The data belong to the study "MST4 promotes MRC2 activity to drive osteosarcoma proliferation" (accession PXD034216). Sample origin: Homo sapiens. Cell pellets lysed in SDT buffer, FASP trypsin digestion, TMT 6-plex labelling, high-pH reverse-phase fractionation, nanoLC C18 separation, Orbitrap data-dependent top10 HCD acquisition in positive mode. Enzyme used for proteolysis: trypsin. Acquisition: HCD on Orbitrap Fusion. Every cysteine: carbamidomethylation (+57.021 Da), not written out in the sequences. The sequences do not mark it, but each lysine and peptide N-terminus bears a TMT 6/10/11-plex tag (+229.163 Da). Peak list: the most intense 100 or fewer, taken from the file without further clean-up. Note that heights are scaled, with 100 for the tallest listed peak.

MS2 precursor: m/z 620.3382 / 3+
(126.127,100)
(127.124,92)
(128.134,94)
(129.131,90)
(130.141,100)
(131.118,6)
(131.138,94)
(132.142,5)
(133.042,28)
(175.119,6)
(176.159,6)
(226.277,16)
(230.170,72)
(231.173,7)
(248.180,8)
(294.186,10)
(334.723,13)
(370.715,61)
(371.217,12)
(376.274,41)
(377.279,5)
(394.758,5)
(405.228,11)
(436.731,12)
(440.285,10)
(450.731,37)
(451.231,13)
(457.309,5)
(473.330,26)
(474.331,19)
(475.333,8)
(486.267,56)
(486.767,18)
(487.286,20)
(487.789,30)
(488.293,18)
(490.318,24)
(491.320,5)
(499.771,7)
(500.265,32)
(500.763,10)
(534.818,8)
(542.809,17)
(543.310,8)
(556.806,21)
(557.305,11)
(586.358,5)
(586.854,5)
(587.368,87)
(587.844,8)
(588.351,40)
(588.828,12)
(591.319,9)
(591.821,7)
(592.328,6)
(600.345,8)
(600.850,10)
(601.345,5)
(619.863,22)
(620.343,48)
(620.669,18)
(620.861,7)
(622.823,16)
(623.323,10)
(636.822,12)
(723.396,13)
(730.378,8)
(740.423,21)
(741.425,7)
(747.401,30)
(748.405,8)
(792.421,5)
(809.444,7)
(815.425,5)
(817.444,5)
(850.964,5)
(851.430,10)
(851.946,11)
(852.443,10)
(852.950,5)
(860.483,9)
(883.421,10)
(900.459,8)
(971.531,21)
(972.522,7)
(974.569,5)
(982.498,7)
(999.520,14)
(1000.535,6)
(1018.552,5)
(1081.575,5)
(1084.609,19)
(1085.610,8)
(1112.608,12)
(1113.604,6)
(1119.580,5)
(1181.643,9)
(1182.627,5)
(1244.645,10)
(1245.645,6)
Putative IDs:
  ARPADCVLCPNK - firm
Modifications: only the fixed ones; Calculated mass: 1857.9959 Da; Intensity explained: 65%; Backbone bonds with an ion: 8 of 11; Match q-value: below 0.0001; From protein: Bromodomain-containing protein 1 (BRD1, O95696); Observed mass: 1857.993 Da
Fragment annotation: 126.13 [tag reporter], 127.12 [tag reporter], 128.13 [tag reporter], 129.13 [tag reporter], 130.14 [tag reporter], 131.14 [tag reporter], 132.14 [tag reporter iso1], 133.04 [C(cam) immonium], 230.17 [cleaved tag], 231.17 [cleaved tag iso1], 294.19 [y3^2], 370.72 [b5^2], 371.22 [b5^2 iso1], 376.27 [y1], 377.28 [y1 iso1], 440.29 [b2-NH3], 450.73 [b6^2], 451.23 [b6^2 iso1], 457.31 [b2], 490.32 [y2], 491.32 [y2 iso1], 500.27 [b7^2], 500.76 [b7^2 iso1], 556.81 [b8^2], 557.31 [b8^2 iso1], 587.37 [y3], 636.82 [b9^2], 723.40 [b5-NH3], 730.38 [y4-NH3], 740.42 [b5], 741.43 [b5 iso1], 747.40 [y4], 748.41 [y4 iso1], 860.48 [y5], 883.42 [b6-NH3], 900.46 [b6], 971.53 [a7], 982.50 [b7-NH3], 999.52 [b7], 1084.61 [a8], 1085.61 [a8 iso1], 1112.61 [b8], 1113.60 [b8 iso1], 1119.58 [y7]